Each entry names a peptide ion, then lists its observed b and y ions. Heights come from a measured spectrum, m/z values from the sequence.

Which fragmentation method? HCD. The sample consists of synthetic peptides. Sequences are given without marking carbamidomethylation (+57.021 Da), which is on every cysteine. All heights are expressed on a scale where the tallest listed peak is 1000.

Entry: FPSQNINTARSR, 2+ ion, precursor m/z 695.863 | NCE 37
mz:175.119 ab:326 = y1, mz:245.128 ab:170 = b2, mz:262.151 ab:54 = y2, mz:332.160 ab:46 = b3, mz:460.219 ab:38 = b4, mz:530.286 ab:114 = y9++, mz:565.291 ab:29 = b10++, mz:573.802 ab:168 = y10++,
mz:590.337 ab:36 = y5, mz:622.329 ab:782 = y11++, mz:687.346 ab:1000 = b6, mz:704.380 ab:58 = y6, mz:931.507 ab:58 = y8, mz:1059.565 ab:40 = y9, mz:1129.575 ab:337 = b10, mz:1146.597 ab:123 = y10,
mz:1216.607 ab:46 = b11

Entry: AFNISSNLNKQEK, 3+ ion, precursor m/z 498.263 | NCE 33
mz:147.113 ab:156 = y1, mz:219.113 ab:457 = b2, mz:276.155 ab:89 = y2, mz:323.680 ab:10 = y5++, mz:333.156 ab:194 = b3, mz:380.222 ab:21 = y6++, mz:404.214 ab:92 = y3, mz:437.243 ab:91 = y7++,
mz:446.240 ab:9 = b4, mz:480.759 ab:231 = y8++, mz:524.275 ab:1000 = y9++, mz:532.309 ab:132 = y4, mz:580.817 ab:450 = y10++, mz:637.839 ab:701 = y11++, mz:646.352 ab:259 = y5, mz:711.373 ab:108 = y12++,
mz:759.436 ab:144 = y6, mz:873.479 ab:142 = y7, mz:960.511 ab:246 = y8, mz:1047.543 ab:756 = y9, mz:1160.627 ab:21 = y10

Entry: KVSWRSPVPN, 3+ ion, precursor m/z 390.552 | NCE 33
mz:133.061 ab:386 = y1, mz:228.171 ab:48 = b2, mz:230.114 ab:1000 = y2, mz:315.203 ab:12 = b3, mz:329.195 ab:67 = b5++, mz:372.711 ab:238 = b6++, mz:421.238 ab:166 = b7++, mz:470.772 ab:197 = b8++,
mz:519.298 ab:7 = b9++, mz:657.383 ab:17 = b5, mz:744.415 ab:19 = b6, mz:841.468 ab:11 = b7, mz:940.536 ab:8 = b8

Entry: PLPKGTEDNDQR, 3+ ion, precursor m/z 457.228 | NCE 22
mz:175.119 ab:5 = y1, mz:211.144 ab:162 = b2, mz:297.684 ab:4 = b6++, mz:303.178 ab:137 = y2, mz:324.141 ab:5 = y5++, mz:362.205 ab:8 = b7++, mz:418.204 ab:13 = y3, mz:419.719 ab:16 = b8++,
mz:476.740 ab:3 = b9++, mz:531.744 ab:18 = y9++, mz:532.247 ab:35 = y4, mz:534.254 ab:63 = b10++, mz:580.271 ab:1000 = y10++, mz:594.361 ab:4 = b6, mz:636.813 ab:89 = y11++, mz:647.274 ab:20 = y5,
mz:723.404 ab:6 = b7, mz:776.317 ab:7 = y6, mz:934.386 ab:26 = y8

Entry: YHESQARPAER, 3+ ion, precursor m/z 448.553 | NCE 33
mz:175.119 ab:183 = y1, mz:236.629 ab:19 = y4++, mz:301.130 ab:263 = b2, mz:304.162 ab:4 = y2, mz:314.680 ab:5 = y5++, mz:350.198 ab:10 = y6++, mz:375.199 ab:8 = y3, mz:414.228 ab:18 = y7++,
mz:430.172 ab:30 = b3, mz:436.704 ab:9 = b7++, mz:457.744 ab:285 = y8++, mz:472.251 ab:125 = y4, mz:522.265 ab:1000 = y9++, mz:585.270 ab:12 = b10++, mz:590.794 ab:210 = y10++, mz:645.263 ab:3 = b5

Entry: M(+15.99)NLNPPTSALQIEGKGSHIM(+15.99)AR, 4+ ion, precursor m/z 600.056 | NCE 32
mz:175.119 ab:138 = y1, mz:262.086 ab:402 = b2, mz:322.171 ab:37 = y5++, mz:375.170 ab:268 = b3, mz:393.191 ab:43 = y3, mz:394.198 ab:74 = y7++, mz:486.756 ab:195 = y9++, mz:489.213 ab:221 = b4,
mz:506.276 ab:55 = y4, mz:551.277 ab:205 = y10++, mz:572.302 ab:42 = y16+++, mz:604.653 ab:177 = y17+++, mz:607.819 ab:251 = y11++, mz:637.004 ab:1000 = y18+++, mz:671.848 ab:146 = y12++, mz:728.390 ab:166 = y13++,
mz:730.366 ab:67 = y6, mz:787.388 ab:192 = y7, mz:807.425 ab:179 = y15++, mz:857.949 ab:88 = y16++, mz:906.475 ab:291 = y17++, mz:942.435 ab:69 = b9, mz:955.002 ab:131 = y18++, mz:972.504 ab:80 = y9